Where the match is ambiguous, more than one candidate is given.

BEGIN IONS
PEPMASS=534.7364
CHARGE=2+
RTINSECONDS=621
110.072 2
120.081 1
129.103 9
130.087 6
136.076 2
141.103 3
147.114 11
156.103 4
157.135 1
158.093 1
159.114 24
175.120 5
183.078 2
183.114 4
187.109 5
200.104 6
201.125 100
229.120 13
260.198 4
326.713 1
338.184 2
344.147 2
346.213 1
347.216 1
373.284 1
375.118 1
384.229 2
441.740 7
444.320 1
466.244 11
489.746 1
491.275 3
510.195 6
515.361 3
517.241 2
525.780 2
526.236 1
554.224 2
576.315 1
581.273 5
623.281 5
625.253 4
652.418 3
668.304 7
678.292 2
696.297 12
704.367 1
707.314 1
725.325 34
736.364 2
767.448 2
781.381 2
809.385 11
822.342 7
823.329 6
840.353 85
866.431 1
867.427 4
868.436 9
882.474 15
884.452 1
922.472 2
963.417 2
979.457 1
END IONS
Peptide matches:
1. DIDGSDQYR (99%)
Elemental formula: C43H65N13O19
Monoisotopic mass: 1067.4520 Da
Share of listed intensity explained: 59%
Protein match: Pyridoxal 5'-phosphate synthase subunit PdxT (pdxT, A0A8S0XUY0)
Neutral mass: 1067.458 Da
Order not fixed by the main ion series: D1-I2
Annotation:
ion	m/z
a2	201.125
y7	840.353
y6	725.325
b2	229.120
y3	466.244
y5	668.304
y7-H2O	822.342
y7-NH3	823.329
y4	581.273
y1	175.120
y2	338.184
b3	344.147
immonium Y	136.076
internal-DGSD	375.118
y1-NH3	158.093
y6-H2O	707.314
Looks chimeric with: SVDDHAAILK/2 at m/z 534.79, with y1 147.114, b2 187.109, y2 260.198, y3 373.284, y4 444.320, y5 515.361, b5 554.224, y6 652.418, b7 696.297, y7 767.448, b8 809.385, y8 882.474, b9 922.472

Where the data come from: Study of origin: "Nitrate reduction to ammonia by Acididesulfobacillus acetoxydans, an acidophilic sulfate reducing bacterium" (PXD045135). organism=Acididesulfobacillus acetoxydans. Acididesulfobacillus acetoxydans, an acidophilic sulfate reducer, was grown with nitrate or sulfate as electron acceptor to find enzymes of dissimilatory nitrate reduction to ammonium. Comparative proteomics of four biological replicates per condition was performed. Conditions of this sample: strain: DSM 29876; material: cells; medium: anoxic basal medium with glycerol and yeast extract; time: mid-exponential phase; treatment: nitrate as electron acceptor (20 mM nitrate). Peptides were produced with trypsin as the protease. The instrument was Orbitrap Exploris 480, and the fragmentation method was HCD.